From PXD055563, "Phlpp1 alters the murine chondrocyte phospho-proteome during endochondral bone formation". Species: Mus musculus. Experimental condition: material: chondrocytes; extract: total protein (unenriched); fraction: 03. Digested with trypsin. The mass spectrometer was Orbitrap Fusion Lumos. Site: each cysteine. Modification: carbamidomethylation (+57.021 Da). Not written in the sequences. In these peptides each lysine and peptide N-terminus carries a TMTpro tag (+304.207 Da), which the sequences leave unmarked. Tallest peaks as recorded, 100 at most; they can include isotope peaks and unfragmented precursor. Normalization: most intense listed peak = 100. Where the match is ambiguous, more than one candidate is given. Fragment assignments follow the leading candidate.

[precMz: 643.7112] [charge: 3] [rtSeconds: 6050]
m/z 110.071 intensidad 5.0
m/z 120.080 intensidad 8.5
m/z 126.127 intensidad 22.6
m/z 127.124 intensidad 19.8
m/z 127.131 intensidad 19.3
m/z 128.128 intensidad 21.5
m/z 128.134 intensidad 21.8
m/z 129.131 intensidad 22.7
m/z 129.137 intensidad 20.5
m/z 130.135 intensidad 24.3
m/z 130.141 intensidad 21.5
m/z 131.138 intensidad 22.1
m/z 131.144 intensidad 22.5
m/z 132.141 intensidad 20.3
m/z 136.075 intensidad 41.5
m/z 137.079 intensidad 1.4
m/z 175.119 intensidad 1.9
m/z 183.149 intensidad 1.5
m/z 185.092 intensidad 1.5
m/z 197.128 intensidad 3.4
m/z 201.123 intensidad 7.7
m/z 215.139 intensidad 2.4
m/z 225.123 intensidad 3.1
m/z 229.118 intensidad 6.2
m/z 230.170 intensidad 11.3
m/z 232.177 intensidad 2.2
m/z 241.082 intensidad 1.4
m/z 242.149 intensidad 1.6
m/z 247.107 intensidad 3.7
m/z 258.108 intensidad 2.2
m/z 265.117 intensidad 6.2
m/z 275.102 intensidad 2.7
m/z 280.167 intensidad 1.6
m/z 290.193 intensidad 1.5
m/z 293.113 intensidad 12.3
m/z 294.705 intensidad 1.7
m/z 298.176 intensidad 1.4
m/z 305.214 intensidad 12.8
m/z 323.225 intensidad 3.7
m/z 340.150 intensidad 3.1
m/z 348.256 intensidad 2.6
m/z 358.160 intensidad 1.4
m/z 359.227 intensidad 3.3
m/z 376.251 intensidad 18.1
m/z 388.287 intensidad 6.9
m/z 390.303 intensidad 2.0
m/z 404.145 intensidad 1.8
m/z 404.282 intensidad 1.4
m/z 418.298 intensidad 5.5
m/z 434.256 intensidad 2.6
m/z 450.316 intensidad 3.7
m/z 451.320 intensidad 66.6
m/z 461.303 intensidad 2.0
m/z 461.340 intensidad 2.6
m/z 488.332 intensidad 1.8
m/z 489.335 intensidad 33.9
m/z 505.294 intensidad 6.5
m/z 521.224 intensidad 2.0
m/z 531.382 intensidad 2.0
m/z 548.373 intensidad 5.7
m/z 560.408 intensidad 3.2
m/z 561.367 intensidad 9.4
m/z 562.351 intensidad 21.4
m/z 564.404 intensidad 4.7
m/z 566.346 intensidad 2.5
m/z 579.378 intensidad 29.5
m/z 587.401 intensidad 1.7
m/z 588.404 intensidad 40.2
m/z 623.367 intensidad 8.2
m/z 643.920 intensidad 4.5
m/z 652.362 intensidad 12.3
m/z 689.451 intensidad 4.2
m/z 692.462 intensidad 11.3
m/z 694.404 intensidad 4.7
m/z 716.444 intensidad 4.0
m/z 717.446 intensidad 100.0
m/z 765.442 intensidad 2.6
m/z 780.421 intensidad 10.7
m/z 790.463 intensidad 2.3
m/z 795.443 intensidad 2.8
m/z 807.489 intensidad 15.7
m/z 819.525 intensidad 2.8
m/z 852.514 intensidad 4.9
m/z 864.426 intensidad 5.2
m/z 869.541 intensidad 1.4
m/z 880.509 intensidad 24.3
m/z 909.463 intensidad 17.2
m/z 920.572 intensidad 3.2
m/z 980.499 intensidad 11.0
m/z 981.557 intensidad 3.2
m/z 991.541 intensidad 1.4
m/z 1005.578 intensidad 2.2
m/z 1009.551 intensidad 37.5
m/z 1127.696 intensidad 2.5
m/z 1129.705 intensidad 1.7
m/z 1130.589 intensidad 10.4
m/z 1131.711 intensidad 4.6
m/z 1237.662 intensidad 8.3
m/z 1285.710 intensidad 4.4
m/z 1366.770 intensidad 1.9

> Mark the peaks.
717.45 b4+; 451.32 y1+; 136.08 imm. Y; 588.40 b3+; 1009.55 b6+; 489.34 b2+; 579.38 y2+; 130.14 reporter ion; 880.51 b5+; 129.13 reporter ion; 126.13 reporter ion; 131.14 reporter ion; 131.14 reporter ion; 128.13 reporter ion; 130.14 reporter ion; 128.13 reporter ion; 562.35 y2-NH3+; 129.14 reporter ion; 132.14 reporter ion; 127.12 reporter ion; 127.13 reporter ion; 376.25 b1+; 807.49 y4+; 305.21 cleaved tag; 293.11 int. EY; 692.46 y3+; 561.37 y2-H2O+; 1237.66 b8+; 201.12 int. VE-CO; 229.12 int. VE; 265.12 int. EY-CO; 852.51 a5+; 689.45 a4+; 981.56 a6+; 560.41 a3+; 920.57 y5+; 340.15 int. EID-H2O; 275.10 int. EY-H2O; 348.26 a1+; 461.34 a2+; 790.46 y4-NH3+; 521.22 int. VEYE; 242.15 int. LQ; 290.19 y2++; 358.16 int. EID; 137.08 imm. Y isotope; 991.54 b6-H2O+

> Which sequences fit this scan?
ALVEYEIDLQK
Probability: 0.99
Not ruled out: none in contention

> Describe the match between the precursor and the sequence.
m/z (calc) = 643.7111; error = +0.1 ppm.

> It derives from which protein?
Poly [ADP-ribose] polymerase 1 (Parp1, P11103), residues 684 to 694.